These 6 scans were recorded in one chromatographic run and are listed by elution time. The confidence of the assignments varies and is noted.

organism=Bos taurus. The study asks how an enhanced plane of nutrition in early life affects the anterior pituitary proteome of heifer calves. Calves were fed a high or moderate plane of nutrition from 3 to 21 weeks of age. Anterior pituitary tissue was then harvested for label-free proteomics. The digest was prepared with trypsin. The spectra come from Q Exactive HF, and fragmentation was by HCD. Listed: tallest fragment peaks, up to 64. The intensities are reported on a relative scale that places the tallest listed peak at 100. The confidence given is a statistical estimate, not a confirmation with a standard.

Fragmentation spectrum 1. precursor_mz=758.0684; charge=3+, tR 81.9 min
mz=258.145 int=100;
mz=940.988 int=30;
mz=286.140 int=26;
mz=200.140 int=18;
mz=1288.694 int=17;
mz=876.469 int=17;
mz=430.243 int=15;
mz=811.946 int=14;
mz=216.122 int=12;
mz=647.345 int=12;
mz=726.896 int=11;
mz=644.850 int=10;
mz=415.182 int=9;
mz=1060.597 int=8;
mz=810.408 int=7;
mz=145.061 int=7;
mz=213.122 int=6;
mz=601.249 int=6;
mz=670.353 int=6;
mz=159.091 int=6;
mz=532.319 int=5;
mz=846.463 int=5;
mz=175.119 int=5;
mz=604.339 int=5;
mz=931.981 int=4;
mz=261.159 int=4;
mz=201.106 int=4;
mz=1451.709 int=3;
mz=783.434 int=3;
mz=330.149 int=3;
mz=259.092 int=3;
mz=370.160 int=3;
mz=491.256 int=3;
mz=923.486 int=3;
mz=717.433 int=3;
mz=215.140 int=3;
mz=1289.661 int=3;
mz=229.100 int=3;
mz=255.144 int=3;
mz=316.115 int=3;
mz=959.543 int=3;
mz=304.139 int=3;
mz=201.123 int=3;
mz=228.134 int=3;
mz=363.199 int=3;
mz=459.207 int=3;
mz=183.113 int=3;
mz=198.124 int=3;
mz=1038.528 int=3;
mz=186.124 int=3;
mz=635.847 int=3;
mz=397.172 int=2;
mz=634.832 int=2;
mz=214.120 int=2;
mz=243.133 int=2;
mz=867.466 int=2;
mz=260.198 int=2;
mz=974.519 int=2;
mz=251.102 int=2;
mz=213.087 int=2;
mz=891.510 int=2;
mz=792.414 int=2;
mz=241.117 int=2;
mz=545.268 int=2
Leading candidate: NVVHQLTVTLEDLYN[+0.9840]GATRK - 85% / none of these - 15%
Mods: deamidation on N15 | Elemental formula: C99H162N28O33 | Calculated mass: 2271.1859 Da | Error: -1.1 ppm | Observed mass: 2271.183 Da
Ions assigned:
mz=258.145 int=100 = unknown;
mz=940.988 int=30 = unknown;
mz=286.140 int=26 = unknown;
mz=200.140 int=18 = unknown;
mz=1288.694 int=17 = unknown;
mz=876.469 int=17 = unknown;
mz=430.243 int=15 = unknown;
mz=811.946 int=14 = unknown;
mz=216.122 int=12 = unknown;
mz=647.345 int=12 = y6;
mz=726.896 int=11 = unknown;
mz=644.850 int=10 = unknown;
mz=415.182 int=9 = unknown;
mz=1060.597 int=8 = unknown;
mz=810.408 int=7 = y7;
mz=145.061 int=7 = unknown;
mz=213.122 int=6 = unknown;
mz=601.249 int=6 = unknown;
mz=670.353 int=6 = unknown;
mz=159.091 int=6 = unknown;
mz=532.319 int=5 = y5;
mz=846.463 int=5 = unknown;
mz=175.119 int=5 = unknown;
mz=604.339 int=5 = unknown;
mz=931.981 int=4 = unknown;
mz=261.159 int=4 = unknown;
mz=201.106 int=4 = unknown;
mz=1451.709 int=3 = unknown;
mz=783.434 int=3 = unknown;
mz=330.149 int=3 = unknown;
mz=259.092 int=3 = unknown;
mz=370.160 int=3 = unknown;
mz=491.256 int=3 = unknown;
mz=923.486 int=3 = y8;
mz=717.433 int=3 = unknown;
mz=215.140 int=3 = unknown;
mz=1289.661 int=3 = unknown;
mz=229.100 int=3 = unknown;
mz=255.144 int=3 = unknown;
mz=316.115 int=3 = unknown;
mz=959.543 int=3 = unknown;
mz=304.139 int=3 = unknown;
mz=201.123 int=3 = unknown;
mz=228.134 int=3 = unknown;
mz=363.199 int=3 = unknown;
mz=459.207 int=3 = unknown;
mz=183.113 int=3 = unknown;
mz=198.124 int=3 = unknown;
mz=1038.528 int=3 = y9;
mz=186.124 int=3 = a2;
mz=635.847 int=3 = unknown;
mz=397.172 int=2 = unknown;
mz=634.832 int=2 = unknown;
mz=214.120 int=2 = b2;
mz=243.133 int=2 = unknown;
mz=867.466 int=2 = unknown;
mz=260.198 int=2 = unknown;
mz=974.519 int=2 = unknown;
mz=251.102 int=2 = unknown;
mz=213.087 int=2 = unknown;
mz=891.510 int=2 = b8;
mz=792.414 int=2 = y7-H2O;
mz=241.117 int=2 = unknown;
mz=545.268 int=2 = unknown

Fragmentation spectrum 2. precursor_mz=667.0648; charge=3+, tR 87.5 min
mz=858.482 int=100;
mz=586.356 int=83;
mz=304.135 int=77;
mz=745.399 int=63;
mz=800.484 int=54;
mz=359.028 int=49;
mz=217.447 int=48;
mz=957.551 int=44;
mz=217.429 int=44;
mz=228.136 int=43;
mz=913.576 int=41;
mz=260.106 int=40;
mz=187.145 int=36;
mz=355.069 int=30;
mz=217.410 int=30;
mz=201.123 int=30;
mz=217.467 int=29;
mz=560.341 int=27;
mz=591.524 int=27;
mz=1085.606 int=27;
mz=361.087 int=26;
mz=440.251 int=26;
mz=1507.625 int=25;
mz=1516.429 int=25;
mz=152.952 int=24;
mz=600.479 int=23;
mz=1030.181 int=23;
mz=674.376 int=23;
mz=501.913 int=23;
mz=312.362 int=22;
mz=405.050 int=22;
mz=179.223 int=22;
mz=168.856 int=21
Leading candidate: RIFQEALVQITLPTLQK at M+1 - 90%
Mods: none | Elemental formula: C92H156N24O25 | Calculated mass: 1997.1673 Da | Protein match: Niban apoptosis regulator 1 (NIBAN1, F1N2F1) | Observed mass: 1998.173 Da (M+1 peak)
Ions assigned:
mz=858.482 int=100 = b7;
mz=586.356 int=83 = y5;
mz=304.135 int=77 = unknown;
mz=745.399 int=63 = b6;
mz=800.484 int=54 = y7;
mz=359.028 int=49 = unknown;
mz=217.447 int=48 = unknown;
mz=957.551 int=44 = b8;
mz=217.429 int=44 = unknown;
mz=228.136 int=43 = unknown;
mz=913.576 int=41 = y8;
mz=260.106 int=40 = unknown;
mz=187.145 int=36 = unknown;
mz=355.069 int=30 = unknown;
mz=217.410 int=30 = unknown;
mz=201.123 int=30 = unknown;
mz=217.467 int=29 = unknown;
mz=560.341 int=27 = unknown;
mz=591.524 int=27 = unknown;
mz=1085.606 int=27 = b9;
mz=361.087 int=26 = unknown;
mz=440.251 int=26 = internal PTLQ;
mz=1507.625 int=25 = unknown;
mz=1516.429 int=25 = unknown;
mz=152.952 int=24 = unknown;
mz=600.479 int=23 = unknown;
mz=1030.181 int=23 = unknown;
mz=674.376 int=23 = unknown;
mz=501.913 int=23 = unknown;
mz=312.362 int=22 = unknown;
mz=405.050 int=22 = unknown;
mz=179.223 int=22 = unknown;
mz=168.856 int=21 = unknown

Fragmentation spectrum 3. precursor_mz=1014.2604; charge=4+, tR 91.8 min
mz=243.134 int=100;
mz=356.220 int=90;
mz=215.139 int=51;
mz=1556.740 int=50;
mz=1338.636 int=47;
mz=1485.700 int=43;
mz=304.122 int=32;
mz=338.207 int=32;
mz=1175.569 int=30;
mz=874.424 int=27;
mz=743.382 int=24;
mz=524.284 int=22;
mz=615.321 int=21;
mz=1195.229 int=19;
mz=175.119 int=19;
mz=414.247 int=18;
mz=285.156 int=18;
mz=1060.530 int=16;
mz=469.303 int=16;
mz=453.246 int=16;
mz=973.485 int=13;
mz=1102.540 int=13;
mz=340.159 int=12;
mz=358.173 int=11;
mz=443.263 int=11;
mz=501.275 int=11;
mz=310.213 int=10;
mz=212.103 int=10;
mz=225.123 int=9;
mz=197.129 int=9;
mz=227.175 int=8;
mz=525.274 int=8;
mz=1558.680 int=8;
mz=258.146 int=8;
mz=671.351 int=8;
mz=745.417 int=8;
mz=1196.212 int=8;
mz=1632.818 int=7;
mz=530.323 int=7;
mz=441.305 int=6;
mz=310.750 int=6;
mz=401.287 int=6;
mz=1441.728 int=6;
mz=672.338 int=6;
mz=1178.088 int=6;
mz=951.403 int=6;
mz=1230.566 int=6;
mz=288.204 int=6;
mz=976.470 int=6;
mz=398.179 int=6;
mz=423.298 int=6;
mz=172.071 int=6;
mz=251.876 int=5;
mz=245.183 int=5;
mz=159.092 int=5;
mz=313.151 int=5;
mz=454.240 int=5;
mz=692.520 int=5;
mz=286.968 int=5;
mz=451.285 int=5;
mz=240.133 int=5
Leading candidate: ELLLPNWQGSGSHGLTITQRDDGVFVQEVMQNSPAAR at M+3 - 90%
Mods: none | Elemental formula: C175H276N52O57S | Calculated mass: 4050.0018 Da | Protein match: AHNAK nucleoprotein (AHNAK, A0A3Q1NE82) | Observed mass: 4053.012 Da (M+3 peak)
Ions assigned:
mz=243.134 int=100 = b2;
mz=356.220 int=90 = b3;
mz=215.139 int=51 = a2;
mz=1556.740 int=50 = unknown;
mz=1338.636 int=47 = unknown;
mz=1485.700 int=43 = unknown;
mz=304.122 int=32 = unknown;
mz=338.207 int=32 = b3-H2O;
mz=1175.569 int=30 = unknown;
mz=874.424 int=27 = y8;
mz=743.382 int=24 = y7;
mz=524.284 int=22 = unknown;
mz=615.321 int=21 = y6;
mz=1195.229 int=19 = unknown;
mz=175.119 int=19 = y1;
mz=414.247 int=18 = y4;
mz=285.156 int=18 = unknown;
mz=1060.530 int=16 = unknown;
mz=469.303 int=16 = b4;
mz=453.246 int=16 = unknown;
mz=973.485 int=13 = y9;
mz=1102.540 int=13 = y10;
mz=340.159 int=12 = unknown;
mz=358.173 int=11 = unknown;
mz=443.263 int=11 = unknown;
mz=501.275 int=11 = y5;
mz=310.213 int=10 = unknown;
mz=212.103 int=10 = internal PN;
mz=225.123 int=9 = b2-H2O;
mz=197.129 int=9 = unknown;
mz=227.175 int=8 = internal LL;
mz=525.274 int=8 = unknown;
mz=1558.680 int=8 = unknown;
mz=258.146 int=8 = unknown;
mz=671.351 int=8 = unknown;
mz=745.417 int=8 = unknown;
mz=1196.212 int=8 = unknown;
mz=1632.818 int=7 = y15;
mz=530.323 int=7 = unknown;
mz=441.305 int=6 = a4;
mz=310.750 int=6 = unknown;
mz=401.287 int=6 = unknown;
mz=1441.728 int=6 = unknown;
mz=672.338 int=6 = unknown;
mz=1178.088 int=6 = unknown;
mz=951.403 int=6 = unknown;
mz=1230.566 int=6 = unknown;
mz=288.204 int=6 = unknown;
mz=976.470 int=6 = unknown;
mz=398.179 int=6 = unknown;
mz=423.298 int=6 = unknown;
mz=172.071 int=6 = unknown;
mz=251.876 int=5 = unknown;
mz=245.183 int=5 = unknown;
mz=159.092 int=5 = imm W;
mz=313.151 int=5 = unknown;
mz=454.240 int=5 = unknown;
mz=692.520 int=5 = unknown;
mz=286.968 int=5 = unknown;
mz=451.285 int=5 = b4-H2O;
mz=240.133 int=5 = internal PAA

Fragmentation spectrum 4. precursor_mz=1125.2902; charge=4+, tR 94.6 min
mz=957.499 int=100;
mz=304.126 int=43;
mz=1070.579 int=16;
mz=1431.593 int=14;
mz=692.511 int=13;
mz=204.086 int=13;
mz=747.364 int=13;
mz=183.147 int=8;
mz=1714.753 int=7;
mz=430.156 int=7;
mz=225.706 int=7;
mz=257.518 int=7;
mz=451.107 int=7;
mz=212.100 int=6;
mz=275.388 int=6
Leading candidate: DGQELSNDLDTQDPPEDMKQDRDIQAVATSLLPLTEDNLR at M+2 - 60% / none of these - 40%
Observed mass: 4497.132 Da (M+2 peak)
Ions assigned:
mz=957.499 int=100 = y8;
mz=304.126 int=43 = unknown;
mz=1070.579 int=16 = y9;
mz=1431.593 int=14 = b13;
mz=692.511 int=13 = unknown;
mz=204.086 int=13 = unknown;
mz=747.364 int=13 = y6;
mz=183.147 int=8 = unknown;
mz=1714.753 int=7 = unknown;
mz=430.156 int=7 = b4;
mz=225.706 int=7 = unknown;
mz=257.518 int=7 = unknown;
mz=451.107 int=7 = unknown;
mz=212.100 int=6 = unknown;
mz=275.388 int=6 = unknown

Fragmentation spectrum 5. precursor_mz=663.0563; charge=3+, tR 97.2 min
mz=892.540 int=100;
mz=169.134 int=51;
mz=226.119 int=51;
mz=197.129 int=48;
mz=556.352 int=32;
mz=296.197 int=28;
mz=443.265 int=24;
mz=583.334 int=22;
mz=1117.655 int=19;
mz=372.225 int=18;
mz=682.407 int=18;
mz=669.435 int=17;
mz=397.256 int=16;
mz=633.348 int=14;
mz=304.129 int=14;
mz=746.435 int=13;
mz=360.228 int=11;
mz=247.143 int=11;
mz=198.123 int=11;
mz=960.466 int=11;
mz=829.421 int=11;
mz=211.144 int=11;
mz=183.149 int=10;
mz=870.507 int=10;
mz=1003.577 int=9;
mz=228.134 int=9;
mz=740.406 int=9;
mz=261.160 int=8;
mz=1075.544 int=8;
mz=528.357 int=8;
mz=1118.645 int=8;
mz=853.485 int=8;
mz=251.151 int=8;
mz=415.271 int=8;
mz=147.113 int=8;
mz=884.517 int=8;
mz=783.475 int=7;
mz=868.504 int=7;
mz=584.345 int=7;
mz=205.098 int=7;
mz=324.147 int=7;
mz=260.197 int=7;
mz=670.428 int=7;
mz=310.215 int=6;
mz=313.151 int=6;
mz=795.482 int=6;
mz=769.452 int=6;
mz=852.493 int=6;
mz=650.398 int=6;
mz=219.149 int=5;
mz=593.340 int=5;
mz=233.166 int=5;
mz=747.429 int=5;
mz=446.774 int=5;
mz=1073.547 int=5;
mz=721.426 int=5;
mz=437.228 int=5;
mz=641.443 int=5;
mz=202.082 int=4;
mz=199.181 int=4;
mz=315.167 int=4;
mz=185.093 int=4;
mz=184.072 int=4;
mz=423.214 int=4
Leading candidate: PVVFLLNSPQPLVWHLK - 99%
Mods: none | Elemental formula: C98H151N23O21 | Calculated mass: 1986.1455 Da | Error: +0.8 ppm | Protein match: Transforming growth factor beta receptor type 3 (TGFBR3, A0A3Q1M0W4) | Observed mass: 1986.147 Da
Ions assigned:
mz=892.540 int=100 = y7;
mz=169.134 int=51 = a2;
mz=226.119 int=51 = internal PQ;
mz=197.129 int=48 = b2;
mz=556.352 int=32 = b5;
mz=296.197 int=28 = b3;
mz=443.265 int=24 = b4;
mz=583.334 int=22 = y4;
mz=1117.655 int=19 = y9;
mz=372.225 int=18 = unknown;
mz=682.407 int=18 = y5;
mz=669.435 int=17 = b6;
mz=397.256 int=16 = y3;
mz=633.348 int=14 = internal PLVWH;
mz=304.129 int=14 = unknown;
mz=746.435 int=13 = internal PLVWHL;
mz=360.228 int=11 = internal VFL;
mz=247.143 int=11 = internal VF;
mz=198.123 int=11 = internal PQ-CO;
mz=960.466 int=11 = unknown;
mz=829.421 int=11 = unknown;
mz=211.144 int=11 = internal PL;
mz=183.149 int=10 = internal PL-CO;
mz=870.507 int=10 = b8;
mz=1003.577 int=9 = y8-NH3;
mz=228.134 int=9 = internal LN;
mz=740.406 int=9 = unknown;
mz=261.160 int=8 = internal FL;
mz=1075.544 int=8 = unknown;
mz=528.357 int=8 = a5;
mz=1118.645 int=8 = unknown;
mz=853.485 int=8 = b8-NH3;
mz=251.151 int=8 = internal HL;
mz=415.271 int=8 = a4;
mz=147.113 int=8 = y1;
mz=884.517 int=8 = unknown;
mz=783.475 int=7 = b7;
mz=868.504 int=7 = unknown;
mz=584.345 int=7 = unknown;
mz=205.098 int=7 = unknown;
mz=324.147 int=7 = internal WH;
mz=260.197 int=7 = y2;
mz=670.428 int=7 = unknown;
mz=310.215 int=6 = internal PLV;
mz=313.151 int=6 = internal SPQ;
mz=795.482 int=6 = y6;
mz=769.452 int=6 = unknown;
mz=852.493 int=6 = b8-H2O;
mz=650.398 int=6 = unknown;
mz=219.149 int=5 = internal VF-CO;
mz=593.340 int=5 = unknown;
mz=233.166 int=5 = internal FL-CO;
mz=747.429 int=5 = unknown;
mz=446.774 int=5 = y7^2+;
mz=1073.547 int=5 = unknown;
mz=721.426 int=5 = unknown;
mz=437.228 int=5 = internal WHL;
mz=641.443 int=5 = a6;
mz=202.082 int=4 = internal NS;
mz=199.181 int=4 = unknown;
mz=315.167 int=4 = internal LNS;
mz=185.093 int=4 = internal SP;
mz=184.072 int=4 = internal NS-H2O;
mz=423.214 int=4 = internal VWH

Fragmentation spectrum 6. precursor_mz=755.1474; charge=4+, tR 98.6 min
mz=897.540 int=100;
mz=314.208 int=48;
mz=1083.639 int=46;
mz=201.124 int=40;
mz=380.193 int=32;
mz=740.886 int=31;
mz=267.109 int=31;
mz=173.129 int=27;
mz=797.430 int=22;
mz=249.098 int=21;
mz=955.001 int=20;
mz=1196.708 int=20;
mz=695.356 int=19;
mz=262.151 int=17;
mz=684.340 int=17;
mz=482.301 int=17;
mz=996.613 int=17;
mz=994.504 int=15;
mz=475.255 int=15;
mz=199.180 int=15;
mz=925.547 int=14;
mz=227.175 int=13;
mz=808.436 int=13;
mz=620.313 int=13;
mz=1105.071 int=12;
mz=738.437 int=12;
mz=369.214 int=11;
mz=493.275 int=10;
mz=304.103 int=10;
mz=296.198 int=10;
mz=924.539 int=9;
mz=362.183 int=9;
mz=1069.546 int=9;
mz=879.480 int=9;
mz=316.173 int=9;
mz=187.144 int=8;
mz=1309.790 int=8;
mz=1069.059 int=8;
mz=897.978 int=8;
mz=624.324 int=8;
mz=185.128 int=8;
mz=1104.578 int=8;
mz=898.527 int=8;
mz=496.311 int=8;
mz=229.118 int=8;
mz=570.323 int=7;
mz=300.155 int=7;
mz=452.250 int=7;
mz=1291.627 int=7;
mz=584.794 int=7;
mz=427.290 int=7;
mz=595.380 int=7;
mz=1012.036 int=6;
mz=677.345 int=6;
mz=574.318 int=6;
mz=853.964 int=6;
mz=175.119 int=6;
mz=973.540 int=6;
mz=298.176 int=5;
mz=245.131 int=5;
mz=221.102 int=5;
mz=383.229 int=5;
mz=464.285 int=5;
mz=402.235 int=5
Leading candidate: EHLLMALADIDSLLIQASHTQRPAESR at M+2 - 99%
Mods: none | Elemental formula: C129H215N39O42S | Calculated mass: 3014.5608 Da | Protein match: Basement membrane-specific heparan sulfate proteoglycan core protein (HSPG2, A0AAA9TDR0) | Observed mass: 3016.560 Da (M+2 peak)
Ions assigned:
mz=897.540 int=100 = unknown;
mz=314.208 int=48 = internal SLL;
mz=1083.639 int=46 = unknown;
mz=201.124 int=40 = unknown;
mz=380.193 int=32 = b3;
mz=740.886 int=31 = y13^2+;
mz=267.109 int=31 = b2;
mz=173.129 int=27 = unknown;
mz=797.430 int=22 = y14^2+;
mz=249.098 int=21 = b2-H2O;
mz=955.001 int=20 = y17^2+;
mz=1196.708 int=20 = unknown;
mz=695.356 int=19 = b6;
mz=262.151 int=17 = y2;
mz=684.340 int=17 = y12^2+;
mz=482.301 int=17 = unknown;
mz=996.613 int=17 = unknown;
mz=994.504 int=15 = b9;
mz=475.255 int=15 = unknown;
mz=199.180 int=15 = unknown;
mz=925.547 int=14 = unknown;
mz=227.175 int=13 = unknown;
mz=808.436 int=13 = b7;
mz=620.313 int=13 = y11^2+;
mz=1105.071 int=12 = y20^2+ M+1;
mz=738.437 int=12 = unknown;
mz=369.214 int=11 = unknown;
mz=493.275 int=10 = b4;
mz=304.103 int=10 = unknown;
mz=296.198 int=10 = internal SLL-H2O;
mz=924.539 int=9 = unknown;
mz=362.183 int=9 = b3-H2O;
mz=1069.546 int=9 = unknown;
mz=879.480 int=9 = b8;
mz=316.173 int=9 = unknown;
mz=187.144 int=8 = unknown;
mz=1309.790 int=8 = unknown;
mz=1069.059 int=8 = y19^2+;
mz=897.978 int=8 = unknown;
mz=624.324 int=8 = b5;
mz=185.128 int=8 = unknown;
mz=1104.578 int=8 = y20^2+;
mz=898.527 int=8 = unknown;
mz=496.311 int=8 = unknown;
mz=229.118 int=8 = unknown;
mz=570.323 int=7 = unknown;
mz=300.155 int=7 = internal LAD;
mz=452.250 int=7 = unknown;
mz=1291.627 int=7 = b12-H2O;
mz=584.794 int=7 = y10^2+;
mz=427.290 int=7 = internal SLLI;
mz=595.380 int=7 = unknown;
mz=1012.036 int=6 = unknown;
mz=677.345 int=6 = b6-H2O;
mz=574.318 int=6 = unknown;
mz=853.964 int=6 = y15^2+;
mz=175.119 int=6 = y1;
mz=973.540 int=6 = unknown;
mz=298.176 int=5 = unknown;
mz=245.131 int=5 = unknown;
mz=221.102 int=5 = unknown;
mz=383.229 int=5 = unknown;
mz=464.285 int=5 = unknown;
mz=402.235 int=5 = unknown